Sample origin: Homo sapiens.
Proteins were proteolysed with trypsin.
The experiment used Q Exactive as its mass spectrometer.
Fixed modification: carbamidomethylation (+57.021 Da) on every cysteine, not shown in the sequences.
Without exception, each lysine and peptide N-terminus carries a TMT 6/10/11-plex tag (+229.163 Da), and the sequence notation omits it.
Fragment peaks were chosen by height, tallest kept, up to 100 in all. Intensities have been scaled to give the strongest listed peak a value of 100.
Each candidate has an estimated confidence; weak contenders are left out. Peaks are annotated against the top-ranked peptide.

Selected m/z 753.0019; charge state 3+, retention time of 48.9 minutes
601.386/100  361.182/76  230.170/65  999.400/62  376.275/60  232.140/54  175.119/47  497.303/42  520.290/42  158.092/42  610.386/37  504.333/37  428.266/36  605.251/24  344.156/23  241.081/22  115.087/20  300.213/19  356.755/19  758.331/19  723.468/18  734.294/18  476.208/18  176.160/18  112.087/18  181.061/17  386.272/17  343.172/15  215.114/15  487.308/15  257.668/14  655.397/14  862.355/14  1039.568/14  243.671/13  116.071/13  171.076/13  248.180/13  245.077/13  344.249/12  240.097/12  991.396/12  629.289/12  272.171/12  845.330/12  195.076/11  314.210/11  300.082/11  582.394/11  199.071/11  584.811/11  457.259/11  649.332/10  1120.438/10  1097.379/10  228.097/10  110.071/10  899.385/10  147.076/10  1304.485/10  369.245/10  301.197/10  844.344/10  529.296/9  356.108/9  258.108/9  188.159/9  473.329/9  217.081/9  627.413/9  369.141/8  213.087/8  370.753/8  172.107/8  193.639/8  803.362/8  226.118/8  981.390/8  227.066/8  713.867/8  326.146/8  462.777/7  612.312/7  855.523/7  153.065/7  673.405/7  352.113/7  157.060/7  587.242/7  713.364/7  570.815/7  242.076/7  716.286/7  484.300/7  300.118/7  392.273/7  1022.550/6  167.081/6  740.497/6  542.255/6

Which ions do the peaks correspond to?
175.12,y1+
232.14,y2+
361.18,y3+
476.21,y4+
605.25,y5+
734.29,y6+
862.36,y7+
991.40,y8+
1120.44,y9+
386.27,b1+
193.64,b1++
257.67,b2++
627.41,b3+
314.21,b3++
740.50,b4+
370.75,b4++
855.52,b5+
428.27,b5++
158.09,y1-NH3+
215.11,y2-NH3+
343.17,y3-H2O+
344.16,y3-NH3+
587.24,y5-H2O+
716.29,y6-H2O+
844.34,y7-H2O+
845.33,y7-NH3+
1304.49,y11-H3PO4+
497.30,b2-NH3+
610.39,b3-NH3+
723.47,b4-NH3+
462.78,b6-H3PO4++
1039.57,b7-H3PO4+
520.29,b7-H3PO4++
584.81,b8-H3PO4++
649.33,b9-H3PO4++
713.36,b10-H3PO4++
217.08,DE-CO internal
227.07,DE-H2O internal
240.10,EQ-H2O internal
245.08,DE internal
258.11,EQ internal
112.09,Imm-R-NH3
230.17,cleaved tag
713.87,b10-H3PO4++ M+1

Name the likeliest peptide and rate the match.
RQLLDS[Phospho]DEEQEEDEGR (0.99)

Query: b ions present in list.
b1, b2, b3, b4 and b5.

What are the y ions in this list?
y1, y2, y3, y4, y5, y6, y7, y8 and y9.

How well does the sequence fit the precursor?
The error is +4.1 ppm relative to the theoretical m/z of 752.9988.

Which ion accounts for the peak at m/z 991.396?
Ion y8+ is the peak at m/z 991.396: the last 8 residues (EQEEDEGR), charge 1+.